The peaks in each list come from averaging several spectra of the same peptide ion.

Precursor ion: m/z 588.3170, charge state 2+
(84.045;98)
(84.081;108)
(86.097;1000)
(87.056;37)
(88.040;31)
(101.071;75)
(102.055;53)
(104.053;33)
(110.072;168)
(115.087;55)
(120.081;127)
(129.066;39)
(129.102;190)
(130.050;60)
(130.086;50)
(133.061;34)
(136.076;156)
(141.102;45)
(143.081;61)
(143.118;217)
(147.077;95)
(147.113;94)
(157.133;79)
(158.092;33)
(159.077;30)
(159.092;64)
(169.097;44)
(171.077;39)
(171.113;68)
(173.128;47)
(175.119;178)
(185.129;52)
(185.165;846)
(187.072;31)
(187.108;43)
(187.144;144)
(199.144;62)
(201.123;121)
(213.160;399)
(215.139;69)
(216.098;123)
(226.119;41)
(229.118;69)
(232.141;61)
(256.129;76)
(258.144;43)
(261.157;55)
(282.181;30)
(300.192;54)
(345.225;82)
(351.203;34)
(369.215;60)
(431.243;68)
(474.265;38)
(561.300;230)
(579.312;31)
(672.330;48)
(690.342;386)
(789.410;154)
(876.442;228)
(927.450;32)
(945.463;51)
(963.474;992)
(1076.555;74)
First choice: VLSSVESEIGR
Certainty: firm, 99%
PTMs: none
Elemental formula: C49H86N14O19
Monoisotopic mass: 1174.6194 Da
Protein match: RNA polymerase sigma factor RpoD (rpoD, P00579)
Protein positions: 83-93
Protein's organism: Escherichia coli
Order not fixed by the main ion series: none
Assignments: imm. L/I (86.097) | y9 (963.474) | a2 (185.165) | b2 (213.160) | y6 (690.342) | y5 (561.300) | y8 (876.442) | internal-IG-28 (143.118) | y1 (175.119) | y7 (789.410) | internal-LS (201.123) | imm. E-18 (84.045) | y3 (345.225) | y10 (1076.555) | internal-VE (229.118) | internal-IG (171.113) | y2 (232.141) | b4-18 (369.215) | b3 (300.192) | imm. E (102.055) | y9-18 (945.463) | y6-18 (672.330) | internal-LS-28 (173.128) | internal-SV-18 (169.097) | internal-SV (187.108) | y4 (474.265) | y1-17 (158.092) | parent-18(2+) (579.312) | b3-18 (282.181)

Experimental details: Species sampled: Escherichia coli. The experiment used HCD for fragmentation.